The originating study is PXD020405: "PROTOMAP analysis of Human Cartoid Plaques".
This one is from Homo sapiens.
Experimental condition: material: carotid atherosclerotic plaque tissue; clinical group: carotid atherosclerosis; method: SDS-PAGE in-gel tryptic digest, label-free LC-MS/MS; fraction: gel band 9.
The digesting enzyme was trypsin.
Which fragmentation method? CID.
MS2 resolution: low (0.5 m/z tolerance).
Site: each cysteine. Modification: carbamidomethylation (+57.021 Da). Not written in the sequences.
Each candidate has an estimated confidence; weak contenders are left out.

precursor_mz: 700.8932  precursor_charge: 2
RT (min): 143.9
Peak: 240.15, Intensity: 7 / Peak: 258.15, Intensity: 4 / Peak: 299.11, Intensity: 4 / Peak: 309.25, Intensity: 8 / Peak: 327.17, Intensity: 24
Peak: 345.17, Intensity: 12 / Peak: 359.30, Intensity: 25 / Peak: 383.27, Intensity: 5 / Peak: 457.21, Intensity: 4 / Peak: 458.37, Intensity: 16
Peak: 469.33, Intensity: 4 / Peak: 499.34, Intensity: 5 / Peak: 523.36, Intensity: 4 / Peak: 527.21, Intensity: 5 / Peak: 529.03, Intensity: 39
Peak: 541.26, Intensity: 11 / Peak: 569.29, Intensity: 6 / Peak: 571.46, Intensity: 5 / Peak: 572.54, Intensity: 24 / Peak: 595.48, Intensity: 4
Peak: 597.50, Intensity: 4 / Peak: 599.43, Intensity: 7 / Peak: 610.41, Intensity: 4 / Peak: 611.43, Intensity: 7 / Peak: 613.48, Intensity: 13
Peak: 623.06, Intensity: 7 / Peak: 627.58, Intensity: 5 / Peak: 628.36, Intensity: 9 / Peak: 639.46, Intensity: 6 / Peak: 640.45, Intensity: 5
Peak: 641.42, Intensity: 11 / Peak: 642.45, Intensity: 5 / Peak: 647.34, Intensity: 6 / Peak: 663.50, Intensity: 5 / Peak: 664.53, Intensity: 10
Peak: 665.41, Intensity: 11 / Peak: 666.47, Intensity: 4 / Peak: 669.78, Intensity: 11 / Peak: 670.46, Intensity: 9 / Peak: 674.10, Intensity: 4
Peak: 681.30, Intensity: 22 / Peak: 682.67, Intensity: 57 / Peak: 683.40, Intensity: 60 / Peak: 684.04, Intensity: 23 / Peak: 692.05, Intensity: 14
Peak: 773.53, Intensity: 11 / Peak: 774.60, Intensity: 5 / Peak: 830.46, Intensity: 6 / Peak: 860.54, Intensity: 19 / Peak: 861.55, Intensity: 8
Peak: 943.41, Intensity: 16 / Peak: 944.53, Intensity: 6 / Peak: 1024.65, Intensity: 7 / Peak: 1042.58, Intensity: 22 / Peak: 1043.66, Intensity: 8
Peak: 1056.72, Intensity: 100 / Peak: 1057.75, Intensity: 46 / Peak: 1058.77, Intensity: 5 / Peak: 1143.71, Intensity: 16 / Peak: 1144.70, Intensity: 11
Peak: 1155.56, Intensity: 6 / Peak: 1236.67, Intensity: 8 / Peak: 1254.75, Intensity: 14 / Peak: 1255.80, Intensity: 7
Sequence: [Formyl]-QTSPVSAMLVLVK (probable, 85%); else QT[Formyl]SPVSAMLVLVK (outside chance, 5%)
Modifications: formylation on the N-terminus
Molecular formula: C62H109N15O19S
Calculated monoisotopic mass: 1399.7745 Da
Explained intensity: 64%
Bond coverage: 10 of 12
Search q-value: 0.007
Protein match: EGF-containing fibulin-like extracellular matrix protein 1 (EFEMP1, Q12805)
Species: Homo sapiens
Measured neutral mass: 1399.772 Da
Stretches of unproven order: P4-V5, A7-M8
Peak identities for the leading candidate: 359.30 -> y3 | 458.37 -> y4 | 571.46 -> y5 | 773.53 -> y7 | 860.54 -> y8 | 1056.72 -> y10 | 529.03 -> y10^2 | 1143.71 -> y11 | 572.54 -> y11^2 | 623.06 -> y12^2 | 258.15 -> b2 | 345.17 -> b3 | 541.26 -> b5 | 628.36 -> b6 | 830.46 -> b8 | 943.41 -> b9 | 1042.58 -> b10 | 1155.56 -> b11 | 1254.75 -> b12 | 240.15 -> b2-H2O | 327.17 -> b3-H2O | 523.36 -> b5-H2O | 610.41 -> b6-H2O | 611.43 -> b6-NH3 | 681.30 -> b7-H2O | 1024.65 -> b10-H2O | 1236.67 -> b12-H2O | 692.05 -> parent-H2O^2 | 774.60 -> y7 M+1 | 861.55 -> y8 M+1 | 944.53 -> b9 M+1 | 1043.66 -> b10 M+1 | 1057.75 -> y10 M+1 | 1144.70 -> y11 M+1 | 1255.80 -> b12 M+1